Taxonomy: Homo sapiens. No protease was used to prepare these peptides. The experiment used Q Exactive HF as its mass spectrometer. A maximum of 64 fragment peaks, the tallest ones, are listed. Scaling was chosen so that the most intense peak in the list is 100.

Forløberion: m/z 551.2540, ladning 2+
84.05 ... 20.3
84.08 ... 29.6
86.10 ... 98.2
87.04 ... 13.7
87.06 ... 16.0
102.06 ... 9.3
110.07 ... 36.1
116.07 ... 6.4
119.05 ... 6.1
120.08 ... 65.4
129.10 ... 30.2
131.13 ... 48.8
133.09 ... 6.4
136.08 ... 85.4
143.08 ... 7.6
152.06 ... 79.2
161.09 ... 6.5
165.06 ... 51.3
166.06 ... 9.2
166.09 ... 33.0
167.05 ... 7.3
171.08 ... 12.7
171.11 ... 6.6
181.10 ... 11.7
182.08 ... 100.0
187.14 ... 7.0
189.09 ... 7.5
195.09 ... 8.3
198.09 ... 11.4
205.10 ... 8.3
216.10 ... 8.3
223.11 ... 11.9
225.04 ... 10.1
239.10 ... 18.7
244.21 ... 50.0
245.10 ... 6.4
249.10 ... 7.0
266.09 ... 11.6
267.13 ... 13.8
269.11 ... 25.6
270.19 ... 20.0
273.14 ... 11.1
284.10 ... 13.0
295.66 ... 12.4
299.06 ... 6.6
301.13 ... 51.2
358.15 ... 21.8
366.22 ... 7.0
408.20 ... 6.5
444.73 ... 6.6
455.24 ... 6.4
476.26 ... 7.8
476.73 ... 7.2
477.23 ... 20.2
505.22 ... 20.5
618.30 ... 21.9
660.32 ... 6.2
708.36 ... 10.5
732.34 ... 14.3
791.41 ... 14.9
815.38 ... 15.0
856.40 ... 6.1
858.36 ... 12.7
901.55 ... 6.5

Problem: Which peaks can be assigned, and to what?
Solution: 182.08: y1+ +Y, 269.11: y2+ +S, 301.13: b2+ +YH, 358.15: b3+ +G, 505.22: b4+ +F, 618.30: b5+ +L, 732.34: b6+ +N, 815.38: b7-H2O+, 408.20: b7-H2O++, 273.14: a2+, 477.23: a4+, 161.09: internal-TS-CO, 171.08: internal-TS-H2O, 189.09: internal-TS, 195.09: internal-HG, 198.09: internal-NT-H2O, 205.10: internal-GF, 216.10: internal-NT, 455.24: internal-HGFL, 86.10: L/I immonium, 87.06: N immonium, 110.07: H immonium, 120.08: F immonium, 136.08: Y immonium

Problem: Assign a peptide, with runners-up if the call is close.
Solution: YHGFLNTSY 99%

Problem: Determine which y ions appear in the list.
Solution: y1 and y2.

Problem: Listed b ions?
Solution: b2, b3, b4, b5 and b6.

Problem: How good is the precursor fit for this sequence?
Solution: Taking 551.2536 as the calculated m/z, the error equals +0.7 ppm.

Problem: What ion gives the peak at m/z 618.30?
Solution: Assignment for m/z 618.30: b5+, i.e. the first 5 residues (YHGFL), charge 1+.